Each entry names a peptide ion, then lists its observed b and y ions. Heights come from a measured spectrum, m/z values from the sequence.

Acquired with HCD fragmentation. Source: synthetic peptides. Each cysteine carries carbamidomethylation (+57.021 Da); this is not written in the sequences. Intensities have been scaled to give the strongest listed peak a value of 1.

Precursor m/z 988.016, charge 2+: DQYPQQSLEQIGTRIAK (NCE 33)
784.941 | 1.000 y14++
244.093 | 0.693 b2
645.404 | 0.335 y6
866.473 | 0.323 y15++
1568.875 | 0.240 y14
1215.706 | 0.218 y11
1015.589 | 0.177 y9
886.547 | 0.129 y8
1343.764 | 0.120 y12
1128.674 | 0.117 y10
758.488 | 0.116 y7
407.156 | 0.068 b3
930.502 | 0.054 y16++
487.335 | 0.031 y4

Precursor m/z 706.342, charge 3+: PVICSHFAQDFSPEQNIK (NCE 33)
728.394 | 1.000 y6
197.128 | 0.800 b2
578.266 | 0.573 b10++
815.426 | 0.509 y7
960.949 | 0.388 y16++
962.494 | 0.327 y8
347.671 | 0.313 b6++
364.701 | 0.291 y6++
694.334 | 0.273 b6
1276.617 | 0.269 y11
1077.521 | 0.250 y9
147.113 | 0.246 y1
421.205 | 0.215 b7++
502.298 | 0.196 y4
912.440 | 0.175 b8
1205.580 | 0.172 y10
841.403 | 0.166 b7
904.407 | 0.153 y15++
1010.483 | 0.152 y17++
1155.525 | 0.149 b10
374.240 | 0.146 y3
456.723 | 0.139 b8++
631.341 | 0.129 y5
260.197 | 0.121 y2
1423.685 | 0.115 y12
310.213 | 0.097 b3
520.753 | 0.092 b9++
695.316 | 0.087 b12++
780.876 | 0.081 y13++
824.392 | 0.081 y14++
1040.498 | 0.072 b9
1389.626 | 0.072 b12

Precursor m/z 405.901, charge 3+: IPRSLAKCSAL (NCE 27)
551.805 | 1.000 y10++
132.102 | 0.154 y1
542.800 | 0.146 b10++
507.282 | 0.054 b9++
638.398 | 0.049 b6
463.766 | 0.031 b8++
578.297 | 0.025 y5
454.277 | 0.024 b4
503.279 | 0.021 y9++
649.334 | 0.019 y6
766.493 | 0.018 b7
567.361 | 0.018 b5
203.139 | 0.011 y2
211.144 | 0.007 b2
227.642 | 0.006 b4++
849.450 | 0.006 y8

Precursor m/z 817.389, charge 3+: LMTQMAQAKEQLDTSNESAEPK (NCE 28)
1103.518 | 1.000 y20++
1104.001 | 0.915 b20++
923.445 | 0.859 y17++
988.965 | 0.798 y18++
244.166 | 0.765 y2
245.132 | 0.619 b2
1077.469 | 0.543 y10
962.443 | 0.377 y9
823.897 | 0.359 y15++
788.378 | 0.291 y14++
861.395 | 0.274 y8
1052.994 | 0.250 y19++
887.926 | 0.216 y16++
1190.554 | 0.210 y11
774.363 | 0.204 y7
531.277 | 0.202 y5
346.180 | 0.171 b3
474.238 | 0.158 b4
1169.038 | 0.136 y21++
1447.655 | 0.135 y13
660.320 | 0.132 y6
724.331 | 0.130 y13++
605.279 | 0.127 b5
147.113 | 0.101 y1
630.807 | 0.097 b11++
795.387 | 0.097 b14++
373.208 | 0.090 y3
1318.612 | 0.088 y12
744.863 | 0.080 b13++
444.245 | 0.080 y4
676.316 | 0.077 b6
1260.608 | 0.062 b11
566.778 | 0.047 b10++
875.411 | 0.047 b8
595.780 | 0.039 y11++

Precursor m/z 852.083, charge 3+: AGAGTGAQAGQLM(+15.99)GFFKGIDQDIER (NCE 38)
175.119 | 1.000 y1
945.464 | 0.939 y8
660.331 | 0.742 y5
417.246 | 0.566 y3
257.124 | 0.435 b4
1073.559 | 0.429 y9
129.066 | 0.422 b2
775.358 | 0.331 y6
1424.717 | 0.279 y12
200.103 | 0.265 b3
1220.627 | 0.235 y10
358.172 | 0.196 b5
304.162 | 0.169 y2
532.273 | 0.125 y4
1367.695 | 0.111 y11
486.231 | 0.108 b7
537.283 | 0.100 y9++
888.442 | 0.086 y7

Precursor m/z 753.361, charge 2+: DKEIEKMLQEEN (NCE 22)
687.334 | 1.000 b11++
987.518 | 0.177 b8
695.848 | 0.177 y11++
486.256 | 0.173 b4
519.205 | 0.161 y4
244.129 | 0.152 b2
391.146 | 0.152 y3
622.813 | 0.148 b10++
1115.577 | 0.144 b9
373.172 | 0.138 b3
1020.467 | 0.137 y8
615.298 | 0.135 b5
133.061 | 0.129 y1
743.393 | 0.125 b6
891.424 | 0.124 y7
1133.551 | 0.115 y9
874.434 | 0.103 b7
262.103 | 0.102 y2
1262.593 | 0.101 y10
632.289 | 0.093 y5
763.329 | 0.090 y6
1244.619 | 0.085 b10
558.292 | 0.033 b9++

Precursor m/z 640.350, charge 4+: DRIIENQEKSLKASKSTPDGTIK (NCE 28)
580.992 | 1.000 b15+++
630.346 | 0.536 y6
818.425 | 0.431 y8
643.685 | 0.398 b17+++
714.378 | 0.357 b19+++
767.068 | 0.336 b21+++
627.346 | 0.300 b5
147.113 | 0.290 y1
716.904 | 0.245 y14++
804.763 | 0.201 b22+++
418.266 | 0.198 y4
610.002 | 0.196 b16+++
763.420 | 0.189 b13++
741.389 | 0.161 b6
780.951 | 0.158 y15++
731.393 | 0.149 y7
644.685 | 0.145 y18+++
998.490 | 0.127 b8
260.197 | 0.119 y2
552.798 | 0.116 y11++
806.936 | 0.106 b14++
498.303 | 0.102 b4
869.448 | 0.092 b7
727.902 | 0.088 b12++
520.970 | 0.081 y15+++
315.676 | 0.078 y6++
733.385 | 0.072 b20+++
361.245 | 0.055 y3
517.280 | 0.052 y10++

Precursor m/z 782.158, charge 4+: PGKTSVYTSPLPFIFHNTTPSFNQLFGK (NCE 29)
998.010 | 1.000 y17++
1103.078 | 0.418 y19++
1037.542 | 0.333 y9
921.468 | 0.245 b9
519.274 | 0.206 y9++
461.237 | 0.153 b9++
665.676 | 0.137 y17+++
733.388 | 0.115 b7
351.203 | 0.111 y3
1146.594 | 0.110 y20++
1131.604 | 0.109 b11
834.436 | 0.100 b8
949.483 | 0.100 y16++
283.176 | 0.098 b3
570.325 | 0.096 b6
706.388 | 0.096 y6
566.306 | 0.094 b11++
940.489 | 0.092 y8
204.134 | 0.092 y2
1054.552 | 0.090 y18++
758.392 | 0.081 b21+++
1138.589 | 0.072 y10
464.287 | 0.061 y4
1353.680 | 0.061 y12
819.407 | 0.057 y14++
853.457 | 0.057 y7
1239.637 | 0.056 y11
745.873 | 0.053 y13++
353.698 | 0.053 y6++
509.764 | 0.052 b10++
147.113 | 0.048 y1
417.721 | 0.042 b8++
1197.118 | 0.040 y21++
155.081 | 0.037 b2
471.256 | 0.036 b5
764.732 | 0.033 y20+++
948.485 | 0.031 y25+++
663.347 | 0.031 b18+++
367.198 | 0.030 b7++
384.224 | 0.021 b4